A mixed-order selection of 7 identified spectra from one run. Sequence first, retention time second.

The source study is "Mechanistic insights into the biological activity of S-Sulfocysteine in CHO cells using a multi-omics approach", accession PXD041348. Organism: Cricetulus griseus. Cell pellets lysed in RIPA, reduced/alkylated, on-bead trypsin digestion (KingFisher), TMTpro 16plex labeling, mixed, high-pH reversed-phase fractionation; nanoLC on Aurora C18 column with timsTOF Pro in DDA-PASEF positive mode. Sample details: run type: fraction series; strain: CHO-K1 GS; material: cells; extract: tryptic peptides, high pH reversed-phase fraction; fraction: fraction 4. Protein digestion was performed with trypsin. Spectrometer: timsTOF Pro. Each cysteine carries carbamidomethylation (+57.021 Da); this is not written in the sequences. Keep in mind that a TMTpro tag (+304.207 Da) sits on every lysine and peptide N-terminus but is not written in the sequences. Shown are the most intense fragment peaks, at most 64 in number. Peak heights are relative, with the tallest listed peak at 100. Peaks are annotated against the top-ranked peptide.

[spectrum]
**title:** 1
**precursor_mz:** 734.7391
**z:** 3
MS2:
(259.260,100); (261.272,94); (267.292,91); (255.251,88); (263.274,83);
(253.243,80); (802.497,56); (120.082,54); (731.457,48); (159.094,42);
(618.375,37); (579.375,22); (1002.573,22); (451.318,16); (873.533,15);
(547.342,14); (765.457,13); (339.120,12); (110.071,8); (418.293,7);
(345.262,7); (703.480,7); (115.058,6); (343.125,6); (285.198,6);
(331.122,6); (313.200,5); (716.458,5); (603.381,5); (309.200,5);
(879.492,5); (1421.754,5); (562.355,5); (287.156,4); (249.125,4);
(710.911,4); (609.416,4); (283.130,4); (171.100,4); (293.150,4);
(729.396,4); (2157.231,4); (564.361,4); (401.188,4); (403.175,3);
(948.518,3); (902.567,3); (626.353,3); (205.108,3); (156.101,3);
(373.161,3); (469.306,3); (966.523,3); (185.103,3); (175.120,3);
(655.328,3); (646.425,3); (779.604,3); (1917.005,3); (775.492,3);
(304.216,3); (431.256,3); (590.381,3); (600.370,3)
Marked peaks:
m/z 451.318: y1 +K
m/z 579.375: y2 +Q
m/z 765.457: y3 +W
m/z 879.492: y4 +N
m/z 966.523: y5 +S
m/z 418.293: b1 +L
m/z 547.342: b2 +E
m/z 618.375: b3 +A
m/z 731.457: b4 +L
m/z 802.497: b5 +A
m/z 873.533: b6 +A
m/z 1002.573: b7 +E
m/z 562.355: y2-17
m/z 948.518: y5-18
m/z 600.370: b3-18
m/z 590.381: a3
m/z 120.082: imm. F
m/z 159.094: imm. W
Rank 1: LEALAAEFSSNWQK (confidence 99%)
tR = 164.4 min

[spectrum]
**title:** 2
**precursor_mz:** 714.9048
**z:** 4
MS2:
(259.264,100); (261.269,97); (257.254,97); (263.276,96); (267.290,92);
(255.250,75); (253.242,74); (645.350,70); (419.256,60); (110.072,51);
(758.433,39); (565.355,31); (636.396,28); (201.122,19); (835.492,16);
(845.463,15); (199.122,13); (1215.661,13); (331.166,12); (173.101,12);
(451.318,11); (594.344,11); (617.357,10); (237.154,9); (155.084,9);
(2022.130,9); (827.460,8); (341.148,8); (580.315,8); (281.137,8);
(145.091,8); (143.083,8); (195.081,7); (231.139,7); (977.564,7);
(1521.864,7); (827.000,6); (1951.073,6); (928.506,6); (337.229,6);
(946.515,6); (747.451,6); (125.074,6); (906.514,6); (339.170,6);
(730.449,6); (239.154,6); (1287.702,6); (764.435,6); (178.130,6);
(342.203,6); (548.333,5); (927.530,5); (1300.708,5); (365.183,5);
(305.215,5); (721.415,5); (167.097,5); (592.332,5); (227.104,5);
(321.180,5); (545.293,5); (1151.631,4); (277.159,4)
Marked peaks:
m/z 451.318: y1 +K
m/z 565.355: y2 +N
m/z 636.396: y3 +A
m/z 835.492: y5 +AQ
m/z 977.564: y7 +AA
m/z 1215.661: y9 +HT
m/z 721.415: y11(2+) +II
m/z 419.256: b1 +N
m/z 645.350: b3 +PE
m/z 758.433: b4 +L
m/z 845.463: b5 +S
m/z 946.515: b6 +T
m/z 1951.073: b15
m/z 548.333: y2-17
m/z 827.460: b5-18
m/z 928.506: b6-18
m/z 617.357: a3
m/z 342.203: LID internal
m/z 110.072: imm. H
m/z 305.215: cleaved tag
Rank 1: NPELSTQLIDIIHTAAAQANK (confidence 99%)
tR = 159.2 min

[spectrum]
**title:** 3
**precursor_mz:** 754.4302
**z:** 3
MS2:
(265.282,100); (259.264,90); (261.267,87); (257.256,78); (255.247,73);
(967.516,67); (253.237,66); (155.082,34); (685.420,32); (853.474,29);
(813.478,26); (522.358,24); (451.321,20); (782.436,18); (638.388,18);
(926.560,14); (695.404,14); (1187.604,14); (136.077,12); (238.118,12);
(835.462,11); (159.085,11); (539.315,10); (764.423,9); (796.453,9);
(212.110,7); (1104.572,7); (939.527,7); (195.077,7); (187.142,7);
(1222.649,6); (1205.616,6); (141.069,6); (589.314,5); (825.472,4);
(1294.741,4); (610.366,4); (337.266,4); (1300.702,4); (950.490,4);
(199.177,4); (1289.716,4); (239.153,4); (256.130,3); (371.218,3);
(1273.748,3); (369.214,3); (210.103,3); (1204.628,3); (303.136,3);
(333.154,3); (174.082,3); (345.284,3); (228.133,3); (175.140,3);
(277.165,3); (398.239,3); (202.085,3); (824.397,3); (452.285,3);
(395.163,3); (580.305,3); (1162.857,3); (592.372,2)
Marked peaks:
m/z 451.321: y1 +K
m/z 522.358: y2 +A
m/z 685.420: y3 +Y
m/z 813.478: y4 +Q
m/z 926.560: y5 +L
m/z 452.285: b1 +F
m/z 539.315: b2 +S
m/z 638.388: b3 +V
m/z 695.404: b4 +G
m/z 782.436: b5 +S
m/z 853.474: b6 +A
m/z 967.516: b7 +N
m/z 1222.649: b10 +PGT
m/z 796.453: y4-17
m/z 764.423: b5-18
m/z 835.462: b6-18
m/z 950.490: b7-17
m/z 1104.572: b9-17
m/z 1204.628: b10-18
m/z 1205.616: b10-17
m/z 939.527: a7
m/z 238.118: PGT-18 internal
m/z 256.130: PGT internal
m/z 369.214: PGTL internal
m/z 136.077: imm. Y
Rank 1: FSVGSANPGTLLQYAK (confidence 99%)
tR = 143.0 min

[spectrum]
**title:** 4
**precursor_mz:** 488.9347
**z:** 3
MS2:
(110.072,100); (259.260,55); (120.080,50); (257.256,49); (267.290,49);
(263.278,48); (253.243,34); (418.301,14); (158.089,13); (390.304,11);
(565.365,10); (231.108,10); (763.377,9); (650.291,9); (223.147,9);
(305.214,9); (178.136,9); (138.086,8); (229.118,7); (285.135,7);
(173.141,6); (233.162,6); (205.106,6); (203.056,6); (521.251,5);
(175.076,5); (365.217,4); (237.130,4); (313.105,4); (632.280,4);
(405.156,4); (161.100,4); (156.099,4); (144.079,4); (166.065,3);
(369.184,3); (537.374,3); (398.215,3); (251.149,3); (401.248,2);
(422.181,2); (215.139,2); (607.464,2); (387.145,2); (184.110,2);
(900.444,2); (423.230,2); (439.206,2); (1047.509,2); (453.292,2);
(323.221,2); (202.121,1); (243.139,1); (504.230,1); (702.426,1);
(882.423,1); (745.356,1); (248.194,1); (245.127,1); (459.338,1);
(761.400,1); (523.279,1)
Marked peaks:
m/z 422.181: y3 +CSR
m/z 521.251: y4 +V
m/z 650.291: y5 +E
m/z 763.377: y6 +L
m/z 900.444: y7 +H
m/z 1047.509: y8 +F
m/z 418.301: b1 +I
m/z 565.365: b2 +F
m/z 702.426: b3 +H
m/z 245.127: y2-17
m/z 405.156: y3-17
m/z 504.230: y4-17
m/z 632.280: y5-18
m/z 745.356: y6-18
m/z 882.423: y7-18
m/z 390.304: a1
m/z 537.374: a2
m/z 110.072: imm. H
m/z 120.080: imm. F
m/z 305.214: cleaved tag
Rank 1: IFHLEVCSR (confidence 99%)
tR = 94.8 min

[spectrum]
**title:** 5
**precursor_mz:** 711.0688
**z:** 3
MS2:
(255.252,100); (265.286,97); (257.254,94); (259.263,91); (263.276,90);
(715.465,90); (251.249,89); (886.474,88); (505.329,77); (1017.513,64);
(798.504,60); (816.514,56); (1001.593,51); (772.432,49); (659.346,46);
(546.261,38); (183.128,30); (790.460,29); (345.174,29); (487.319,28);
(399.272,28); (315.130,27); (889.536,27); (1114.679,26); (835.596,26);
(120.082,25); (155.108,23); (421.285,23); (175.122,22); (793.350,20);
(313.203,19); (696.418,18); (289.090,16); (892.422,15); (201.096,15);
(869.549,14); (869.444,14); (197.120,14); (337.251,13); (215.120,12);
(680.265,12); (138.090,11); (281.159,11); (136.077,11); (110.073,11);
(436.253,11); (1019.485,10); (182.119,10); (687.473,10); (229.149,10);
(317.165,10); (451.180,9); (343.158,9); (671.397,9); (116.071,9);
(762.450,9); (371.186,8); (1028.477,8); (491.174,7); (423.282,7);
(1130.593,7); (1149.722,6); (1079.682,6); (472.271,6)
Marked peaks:
m/z 546.261: y5
m/z 659.346: y6 +L
m/z 772.432: y7 +L
m/z 886.474: y8 +N
m/z 1017.513: y9 +M
m/z 1130.593: y10 +L
m/z 505.329: b2 +LS
m/z 715.465: b4 +PL
m/z 816.514: b5 +T
m/z 1001.593: b7 +AN
m/z 1114.679: b8 +L
m/z 869.444: y8-17
m/z 487.319: b2-18
m/z 798.504: b5-18
m/z 869.549: b6-18
m/z 687.473: a4
m/z 315.130: AEN internal
Rank 1: LSPLTANLMNLLAENGR (confidence 99%)
tR = 169.5 min

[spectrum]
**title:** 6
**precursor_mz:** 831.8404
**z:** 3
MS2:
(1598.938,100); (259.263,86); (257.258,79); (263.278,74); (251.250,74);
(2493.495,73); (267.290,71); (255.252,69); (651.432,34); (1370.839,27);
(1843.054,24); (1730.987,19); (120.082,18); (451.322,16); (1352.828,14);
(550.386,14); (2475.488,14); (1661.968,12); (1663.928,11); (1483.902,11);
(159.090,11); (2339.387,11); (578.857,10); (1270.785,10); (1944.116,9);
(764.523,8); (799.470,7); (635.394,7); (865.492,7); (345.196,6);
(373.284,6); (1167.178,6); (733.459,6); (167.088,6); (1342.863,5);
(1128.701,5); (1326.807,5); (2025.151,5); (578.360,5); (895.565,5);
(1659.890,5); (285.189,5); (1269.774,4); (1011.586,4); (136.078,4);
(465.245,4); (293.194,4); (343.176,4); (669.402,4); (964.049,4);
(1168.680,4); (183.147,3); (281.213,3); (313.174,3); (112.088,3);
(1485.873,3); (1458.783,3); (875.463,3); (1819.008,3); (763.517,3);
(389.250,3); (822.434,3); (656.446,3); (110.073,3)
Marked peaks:
m/z 451.322: y1 +K
m/z 550.386: y2 +V
m/z 651.432: y3 +T
m/z 764.523: y4 +L
m/z 895.565: y5 +M
m/z 669.402: y9(2+)
m/z 578.857: b8(2+)
m/z 1269.774: b9 +L
m/z 635.394: b9(2+)
m/z 1370.839: b10 +T
m/z 1483.902: b11 +L
m/z 1598.938: b12 +D
m/z 865.492: b13(2+) +M
m/z 1843.054: b14 +L
m/z 1944.116: b15 +T
m/z 656.446: b3-17
m/z 1352.828: b10-18
m/z 733.459: b11-18(2+)
m/z 964.049: b15-17(2+)
m/z 2025.151: b16-18
m/z 2493.495: parent
m/z 112.088: imm. R-17
Rank 1: VRIPEGTVLTLDMLTVK (confidence 99%)
tR = 156.3 min

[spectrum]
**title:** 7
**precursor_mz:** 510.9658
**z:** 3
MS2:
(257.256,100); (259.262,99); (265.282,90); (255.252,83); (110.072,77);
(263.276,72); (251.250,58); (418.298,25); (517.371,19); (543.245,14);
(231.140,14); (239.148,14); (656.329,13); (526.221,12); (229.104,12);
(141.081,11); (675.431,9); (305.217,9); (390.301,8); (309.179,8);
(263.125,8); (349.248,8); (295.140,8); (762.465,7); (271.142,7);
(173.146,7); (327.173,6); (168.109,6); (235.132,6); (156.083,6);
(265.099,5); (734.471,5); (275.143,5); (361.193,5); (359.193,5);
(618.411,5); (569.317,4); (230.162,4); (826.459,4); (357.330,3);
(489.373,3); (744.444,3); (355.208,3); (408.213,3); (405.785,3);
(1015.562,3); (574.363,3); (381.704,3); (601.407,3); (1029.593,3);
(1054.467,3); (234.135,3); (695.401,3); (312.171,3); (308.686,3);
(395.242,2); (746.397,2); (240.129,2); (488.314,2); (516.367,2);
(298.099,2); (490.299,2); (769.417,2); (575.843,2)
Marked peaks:
m/z 543.245: y4
m/z 656.329: y5 +L
m/z 769.417: y6 +L
m/z 418.298: b1 +L
m/z 517.371: b2 +V
m/z 618.411: b3 +T
m/z 675.431: b4 +G
m/z 762.465: b5 +S
m/z 526.221: y4-17
m/z 744.444: b5-18
m/z 390.301: a1
m/z 489.373: a2
m/z 734.471: a5
m/z 359.193: TGSL internal
m/z 110.072: imm. H
Rank 1: LVTGSLLACHR (confidence 99%)
tR = 90.6 min